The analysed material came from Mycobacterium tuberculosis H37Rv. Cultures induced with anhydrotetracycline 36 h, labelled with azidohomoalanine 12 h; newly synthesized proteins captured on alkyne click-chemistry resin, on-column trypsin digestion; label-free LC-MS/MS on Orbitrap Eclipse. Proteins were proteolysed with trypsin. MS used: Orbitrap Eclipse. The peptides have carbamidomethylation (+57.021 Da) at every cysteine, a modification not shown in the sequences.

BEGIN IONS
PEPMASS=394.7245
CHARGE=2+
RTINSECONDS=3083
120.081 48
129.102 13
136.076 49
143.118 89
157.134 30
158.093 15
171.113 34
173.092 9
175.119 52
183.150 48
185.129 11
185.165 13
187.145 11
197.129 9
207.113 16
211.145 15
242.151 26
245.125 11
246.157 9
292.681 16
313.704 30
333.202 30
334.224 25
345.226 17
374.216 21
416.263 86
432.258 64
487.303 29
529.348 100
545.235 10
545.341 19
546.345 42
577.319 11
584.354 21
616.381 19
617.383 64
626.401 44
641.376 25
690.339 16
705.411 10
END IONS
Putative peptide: FGPLQAR
How sure: 99%
PTMs: none
Formula: C36H57N11O9
Monoisotopic mass: 787.4341 Da
Matched intensity: 19%
From protein: Thiamine-phosphate synthase (thiE, P9WG75)
Location: 52-58
Neutral mass: 787.434 Da
Order not fixed by the main ion series: none
Assigned peaks: 120.081 (Imm-F), 158.093 (y1-NH3), 175.119 (y1), 246.157 (y2), 292.681 (y5^2+), 374.216 (y3), 487.303 (y4), 584.354 (y5), 641.376 (y6)
Likely co-fragmented peptide: GLAIVASR, 2+, precursor 393.75. Ions: 171.113 (b2), 242.151 (b3), 432.258 (y4), 545.341 (y5), 616.381 (y6)